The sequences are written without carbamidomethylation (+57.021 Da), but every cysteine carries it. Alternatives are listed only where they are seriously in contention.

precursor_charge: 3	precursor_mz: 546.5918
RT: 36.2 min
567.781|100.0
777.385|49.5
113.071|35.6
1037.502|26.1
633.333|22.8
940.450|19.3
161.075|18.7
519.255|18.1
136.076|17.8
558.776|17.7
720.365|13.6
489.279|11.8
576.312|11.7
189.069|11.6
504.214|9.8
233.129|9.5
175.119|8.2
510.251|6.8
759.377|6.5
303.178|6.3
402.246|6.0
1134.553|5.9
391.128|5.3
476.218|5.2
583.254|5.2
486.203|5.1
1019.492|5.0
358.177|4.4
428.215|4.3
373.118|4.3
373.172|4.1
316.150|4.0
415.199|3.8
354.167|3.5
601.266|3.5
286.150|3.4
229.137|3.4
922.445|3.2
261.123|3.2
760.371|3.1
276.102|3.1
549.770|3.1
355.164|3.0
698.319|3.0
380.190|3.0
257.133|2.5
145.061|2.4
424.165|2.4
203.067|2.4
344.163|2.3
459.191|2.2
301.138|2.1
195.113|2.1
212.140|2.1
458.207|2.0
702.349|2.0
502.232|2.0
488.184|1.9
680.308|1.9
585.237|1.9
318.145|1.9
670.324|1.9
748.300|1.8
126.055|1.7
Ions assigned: y1 +R = 175.119; y2 +Q = 303.178; y3 +V = 402.246; y4 +S = 489.279; y5 +S = 576.312; y6 +G = 633.333; y7 +S = 720.365; y8 +G = 777.385; y9 +Y = 940.450; y10 +P = 1037.502; y10^2 = 519.255; y11 +P = 1134.553; y11^2 = 567.781; b2 +GM = 189.069; b3 +S = 276.102; b4 +D = 391.128; b5 +L = 504.214; b6 +P = 601.266; b7 +P = 698.319; y2-NH3 = 286.150; y7-H2O = 702.349; y8-H2O = 759.377; y8-H2O^2 = 380.190; y9-H2O = 922.445; y10-H2O = 1019.492; y10-H2O^2 = 510.251; y11-H2O^2 = 558.776; b4-H2O = 373.118; b5-H2O = 486.203; b6-H2O = 583.254; b7-H2O = 680.308; a2 = 161.075; a5 = 476.218; a7 = 670.324; int. GS = 145.061; int. PP = 195.113; int. SD = 203.067; int. PY-CO = 233.129; int. PY = 261.123; int. SDL = 316.150; int. PYG = 318.145; int. PPY = 358.177; int. PPYG = 415.199; int. PPYGS = 502.232; Imm-Y = 136.076
Sequence: GMSDLPPYGSGSSVQR
How sure: 99%
Modifications: none
Chemical formula: C68H108N20O25S
Monoisotopic mass: 1636.7515 Da
Share of listed intensity explained: 85%
Backbone bonds with an ion: 14 of 15
From protein: Alsin (ALS2, Q96Q42)
Location: 1010-1025
Species: Homo sapiens
Neutral mass: 1636.754 Da
Residues whose order the peaks leave open: G1-M2

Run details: Sample origin: Homo sapiens. Digestion protease: trypsin. Precursors were fragmented using HCD.